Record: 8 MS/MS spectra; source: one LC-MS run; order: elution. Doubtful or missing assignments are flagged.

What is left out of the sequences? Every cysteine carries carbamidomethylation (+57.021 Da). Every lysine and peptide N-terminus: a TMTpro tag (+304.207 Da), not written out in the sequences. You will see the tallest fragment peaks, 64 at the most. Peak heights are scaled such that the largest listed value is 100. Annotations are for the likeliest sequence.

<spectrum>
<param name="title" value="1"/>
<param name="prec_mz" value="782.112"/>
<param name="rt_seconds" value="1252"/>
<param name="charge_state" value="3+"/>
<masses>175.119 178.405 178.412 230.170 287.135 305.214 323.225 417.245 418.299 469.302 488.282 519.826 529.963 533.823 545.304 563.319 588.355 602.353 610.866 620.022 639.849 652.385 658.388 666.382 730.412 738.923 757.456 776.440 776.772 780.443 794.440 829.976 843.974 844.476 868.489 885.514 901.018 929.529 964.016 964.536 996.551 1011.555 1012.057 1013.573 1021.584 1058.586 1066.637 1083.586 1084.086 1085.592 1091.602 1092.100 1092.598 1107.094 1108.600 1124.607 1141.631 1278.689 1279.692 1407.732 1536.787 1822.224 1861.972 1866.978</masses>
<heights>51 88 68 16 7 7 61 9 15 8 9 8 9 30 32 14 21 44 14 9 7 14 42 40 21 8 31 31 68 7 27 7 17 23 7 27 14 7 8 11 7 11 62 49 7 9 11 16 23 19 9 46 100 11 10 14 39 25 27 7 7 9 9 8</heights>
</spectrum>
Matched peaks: -
Leading candidate: no confident match

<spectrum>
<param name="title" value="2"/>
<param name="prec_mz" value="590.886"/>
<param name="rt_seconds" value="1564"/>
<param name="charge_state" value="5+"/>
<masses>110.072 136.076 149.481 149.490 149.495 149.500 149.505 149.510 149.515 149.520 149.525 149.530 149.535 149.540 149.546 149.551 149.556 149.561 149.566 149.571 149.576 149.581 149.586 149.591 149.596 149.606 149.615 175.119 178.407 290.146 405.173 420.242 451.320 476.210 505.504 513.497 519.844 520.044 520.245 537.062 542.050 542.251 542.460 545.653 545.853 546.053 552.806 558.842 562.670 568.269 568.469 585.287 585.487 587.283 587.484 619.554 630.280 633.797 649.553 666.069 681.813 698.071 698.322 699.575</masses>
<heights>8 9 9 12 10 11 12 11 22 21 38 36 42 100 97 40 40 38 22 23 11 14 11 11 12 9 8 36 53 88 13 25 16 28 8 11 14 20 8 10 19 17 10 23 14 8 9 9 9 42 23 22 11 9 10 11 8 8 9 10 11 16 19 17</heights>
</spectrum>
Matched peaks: -
Leading candidate: unidentified

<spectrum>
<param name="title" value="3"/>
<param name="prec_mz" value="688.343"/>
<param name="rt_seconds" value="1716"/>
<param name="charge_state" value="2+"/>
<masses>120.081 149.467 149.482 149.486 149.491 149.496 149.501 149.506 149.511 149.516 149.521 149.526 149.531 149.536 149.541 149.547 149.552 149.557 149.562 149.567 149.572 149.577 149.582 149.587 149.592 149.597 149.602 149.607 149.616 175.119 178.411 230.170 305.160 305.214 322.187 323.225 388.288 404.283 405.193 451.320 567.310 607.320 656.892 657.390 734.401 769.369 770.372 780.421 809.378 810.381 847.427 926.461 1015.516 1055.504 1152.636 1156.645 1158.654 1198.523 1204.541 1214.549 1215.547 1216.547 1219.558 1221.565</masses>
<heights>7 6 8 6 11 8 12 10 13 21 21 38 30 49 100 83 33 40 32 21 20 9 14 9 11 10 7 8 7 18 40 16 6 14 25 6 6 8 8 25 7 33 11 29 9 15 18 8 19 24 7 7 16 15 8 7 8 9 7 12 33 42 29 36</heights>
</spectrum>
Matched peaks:
  175.119 y1 +R
  322.187 y2 +F
  607.320 y5 +VGE
  809.378 y7 +SD
  405.193 y7(2+)
  567.310 b2 +FD
  769.369 b4 +SD
  305.160 y2-NH3
  120.081 immonium F
  305.214 whole tag
Leading candidate: FDSDVGEFR, low, 40% or other, low, 60%

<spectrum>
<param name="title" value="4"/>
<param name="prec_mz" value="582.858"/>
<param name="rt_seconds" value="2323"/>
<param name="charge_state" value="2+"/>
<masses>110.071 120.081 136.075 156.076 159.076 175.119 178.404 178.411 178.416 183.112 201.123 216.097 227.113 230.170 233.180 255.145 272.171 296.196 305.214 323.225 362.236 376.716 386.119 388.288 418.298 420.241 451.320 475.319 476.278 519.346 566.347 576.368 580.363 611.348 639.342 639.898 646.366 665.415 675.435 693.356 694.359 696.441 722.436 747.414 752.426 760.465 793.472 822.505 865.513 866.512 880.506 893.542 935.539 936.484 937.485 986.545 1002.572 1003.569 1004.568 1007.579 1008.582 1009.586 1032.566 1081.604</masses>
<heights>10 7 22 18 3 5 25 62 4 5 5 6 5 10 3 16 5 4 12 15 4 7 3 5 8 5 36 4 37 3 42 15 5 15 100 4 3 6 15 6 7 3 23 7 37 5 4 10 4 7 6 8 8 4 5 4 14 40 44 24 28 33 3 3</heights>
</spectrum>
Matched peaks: -
Leading candidate: no confident match

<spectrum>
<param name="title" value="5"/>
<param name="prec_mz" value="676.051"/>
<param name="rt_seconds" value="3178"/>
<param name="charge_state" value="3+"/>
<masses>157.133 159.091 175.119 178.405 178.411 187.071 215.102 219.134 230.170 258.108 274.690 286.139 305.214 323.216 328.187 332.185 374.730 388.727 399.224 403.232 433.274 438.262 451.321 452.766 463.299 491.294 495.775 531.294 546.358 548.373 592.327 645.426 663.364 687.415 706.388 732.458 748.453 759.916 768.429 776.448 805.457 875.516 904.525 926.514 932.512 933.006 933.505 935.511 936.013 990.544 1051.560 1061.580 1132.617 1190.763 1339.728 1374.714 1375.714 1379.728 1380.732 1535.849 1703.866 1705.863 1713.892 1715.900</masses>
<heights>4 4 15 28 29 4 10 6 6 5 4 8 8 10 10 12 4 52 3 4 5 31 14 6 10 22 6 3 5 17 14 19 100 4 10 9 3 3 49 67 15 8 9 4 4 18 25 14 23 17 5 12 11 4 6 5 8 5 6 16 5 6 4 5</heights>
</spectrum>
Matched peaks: -
Leading candidate: no peptide assigned

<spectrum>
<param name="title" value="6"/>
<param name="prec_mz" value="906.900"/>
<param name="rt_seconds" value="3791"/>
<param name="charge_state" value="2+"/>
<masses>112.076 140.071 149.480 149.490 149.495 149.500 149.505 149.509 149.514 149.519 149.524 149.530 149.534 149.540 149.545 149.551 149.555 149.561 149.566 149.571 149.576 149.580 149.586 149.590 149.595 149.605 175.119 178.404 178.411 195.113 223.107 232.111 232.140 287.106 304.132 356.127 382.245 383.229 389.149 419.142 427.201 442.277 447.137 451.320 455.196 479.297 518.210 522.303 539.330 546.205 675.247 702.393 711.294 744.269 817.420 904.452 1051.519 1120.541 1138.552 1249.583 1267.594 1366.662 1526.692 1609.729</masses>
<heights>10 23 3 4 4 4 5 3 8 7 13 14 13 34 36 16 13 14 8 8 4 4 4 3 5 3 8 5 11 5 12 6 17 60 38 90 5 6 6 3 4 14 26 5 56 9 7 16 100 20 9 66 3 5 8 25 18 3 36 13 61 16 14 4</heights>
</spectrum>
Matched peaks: -
Leading candidate: no reliable match

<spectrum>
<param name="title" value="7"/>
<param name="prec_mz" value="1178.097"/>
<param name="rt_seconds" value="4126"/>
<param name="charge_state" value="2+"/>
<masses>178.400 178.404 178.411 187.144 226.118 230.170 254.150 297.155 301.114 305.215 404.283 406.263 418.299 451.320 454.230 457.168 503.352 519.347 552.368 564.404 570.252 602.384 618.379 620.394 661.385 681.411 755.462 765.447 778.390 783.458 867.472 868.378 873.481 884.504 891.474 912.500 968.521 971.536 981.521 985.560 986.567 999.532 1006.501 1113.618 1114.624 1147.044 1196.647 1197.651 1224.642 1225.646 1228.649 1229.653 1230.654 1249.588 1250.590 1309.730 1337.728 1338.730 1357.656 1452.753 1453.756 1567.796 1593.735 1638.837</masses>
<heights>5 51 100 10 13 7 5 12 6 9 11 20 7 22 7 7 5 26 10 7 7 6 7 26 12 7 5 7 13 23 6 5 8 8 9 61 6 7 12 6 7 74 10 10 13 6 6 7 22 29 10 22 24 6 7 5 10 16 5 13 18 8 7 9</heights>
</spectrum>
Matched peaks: -
Leading candidate: none found

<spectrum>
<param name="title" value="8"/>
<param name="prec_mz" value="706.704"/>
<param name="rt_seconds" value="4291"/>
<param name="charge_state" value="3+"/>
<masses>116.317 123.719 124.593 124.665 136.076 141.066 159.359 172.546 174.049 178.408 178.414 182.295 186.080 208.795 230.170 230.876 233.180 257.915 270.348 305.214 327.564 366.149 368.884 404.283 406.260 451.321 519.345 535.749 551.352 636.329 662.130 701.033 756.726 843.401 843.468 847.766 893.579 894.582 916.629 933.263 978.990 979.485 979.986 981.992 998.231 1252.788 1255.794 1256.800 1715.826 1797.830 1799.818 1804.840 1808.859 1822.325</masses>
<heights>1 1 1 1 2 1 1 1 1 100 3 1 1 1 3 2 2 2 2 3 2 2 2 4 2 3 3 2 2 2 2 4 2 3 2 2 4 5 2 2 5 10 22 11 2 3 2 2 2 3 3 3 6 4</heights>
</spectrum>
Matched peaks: -
Leading candidate: unidentified

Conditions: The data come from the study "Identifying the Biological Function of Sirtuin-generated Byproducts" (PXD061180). Taxonomy: Homo sapiens. Sample conditions: strain: HCT116; material: cell lysate; extract: soluble fraction after 48-58 °C heat gradient; multiplexed treatments: water control, O-acetyl-ADP-ribose, ADP-ribose, nicotinamide, NAD, AMP (1 mM each). The digesting enzyme was trypsin. Fragment spectra were generated by HCD and measured on Orbitrap Fusion Lumos.